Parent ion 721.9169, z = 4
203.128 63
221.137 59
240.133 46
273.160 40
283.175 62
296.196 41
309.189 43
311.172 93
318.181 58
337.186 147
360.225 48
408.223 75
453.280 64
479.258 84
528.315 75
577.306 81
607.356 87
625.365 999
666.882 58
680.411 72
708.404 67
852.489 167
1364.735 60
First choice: FGLVGAAGLGGLGVGGLGVPGVGGLGGIPPAAAAK
Certainty: 60%
Assigned peaks:
240.133: internal-PAA
311.172: internal-GVPG
318.181: b3
337.186: internal-PPAA
360.225: y4
408.223: internal-PPAAA
479.258: internal-PPAAAA
528.315: y6
625.365: y7
666.882: y16(2+)
852.489: y10

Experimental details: organism=Homo sapiens. Recorded for this sample: material: skin, hip; extract: insoluble ECM fraction (CNBr digest). The peptides come from proteins digested with trypsin. The instrument used was LTQ Orbitrap Velos.